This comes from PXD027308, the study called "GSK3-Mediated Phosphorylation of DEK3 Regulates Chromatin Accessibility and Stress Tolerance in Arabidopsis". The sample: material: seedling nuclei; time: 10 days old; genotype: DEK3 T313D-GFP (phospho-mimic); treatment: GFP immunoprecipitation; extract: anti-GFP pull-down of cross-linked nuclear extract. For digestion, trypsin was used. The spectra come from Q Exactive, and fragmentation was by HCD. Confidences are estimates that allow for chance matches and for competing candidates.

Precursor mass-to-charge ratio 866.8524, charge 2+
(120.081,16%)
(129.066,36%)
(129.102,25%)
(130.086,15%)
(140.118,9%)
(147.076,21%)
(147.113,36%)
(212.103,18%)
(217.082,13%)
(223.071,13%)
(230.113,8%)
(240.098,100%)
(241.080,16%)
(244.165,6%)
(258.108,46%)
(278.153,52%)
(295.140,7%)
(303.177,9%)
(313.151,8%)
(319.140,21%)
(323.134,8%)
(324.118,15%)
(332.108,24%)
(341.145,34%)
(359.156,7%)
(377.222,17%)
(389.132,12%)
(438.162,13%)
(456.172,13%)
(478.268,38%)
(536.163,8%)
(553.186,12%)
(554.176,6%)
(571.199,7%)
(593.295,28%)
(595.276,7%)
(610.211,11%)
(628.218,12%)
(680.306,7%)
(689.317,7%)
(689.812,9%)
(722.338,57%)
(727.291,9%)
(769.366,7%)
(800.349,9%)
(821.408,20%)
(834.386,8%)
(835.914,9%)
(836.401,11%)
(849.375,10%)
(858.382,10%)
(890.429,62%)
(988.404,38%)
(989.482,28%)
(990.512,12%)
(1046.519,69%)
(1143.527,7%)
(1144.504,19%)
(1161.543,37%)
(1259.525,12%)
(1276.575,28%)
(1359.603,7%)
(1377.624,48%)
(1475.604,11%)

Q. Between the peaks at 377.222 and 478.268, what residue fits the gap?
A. The step is 101.046; threonine (T) has residue mass 101.048 and matches it.

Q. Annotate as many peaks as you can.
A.
m/z 129.102: y1-H2O
m/z 130.086: y1-NH3
m/z 147.113: y1
m/z 217.082: TD internal
m/z 230.113: a2
m/z 240.098: b2-H2O
m/z 241.080: b2-NH3
m/z 258.108: b2
m/z 278.153: y2
m/z 332.108: TDD internal
m/z 341.145: b3-H2O
m/z 359.156: b3
m/z 377.222: y3
m/z 389.132: TDDG internal
m/z 456.172: b4-H2O
m/z 478.268: y4
m/z 571.199: b5-H2O
m/z 593.295: y5
m/z 628.218: b6-H2O
m/z 689.317: y13-H3PO4^2
m/z 689.812: y13-H3PO4^2+i
m/z 722.338: y6
m/z 727.291: b7-H2O
m/z 821.408: y7
m/z 890.429: y8-H3PO4
m/z 988.404: y8
m/z 1046.519: y10-H3PO4
m/z 1144.504: y10
m/z 1161.543: y11-H3PO4
m/z 1259.525: y11
m/z 1276.575: y12-H3PO4
m/z 1377.624: y13-H3PO4
m/z 1475.604: y13

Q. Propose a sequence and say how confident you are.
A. EQTDDGVS(+79.97)VEDTVMK
How sure: 99%

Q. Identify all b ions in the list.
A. b2 and b3.

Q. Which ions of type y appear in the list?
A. y1, y2, y3, y4, y5, y6, y7, y8, y10, y11 and y13.

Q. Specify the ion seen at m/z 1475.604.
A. Peak at m/z 1475.604, assigned y13: the last 13 residues (TDDGVSVEDTVMK), charge 1+.

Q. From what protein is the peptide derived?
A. DEK domain-containing chromatin-associated protein 3 (DEK3, Q9SUA1), residues 113 to 127 (other genes whose proteins hold it: 4).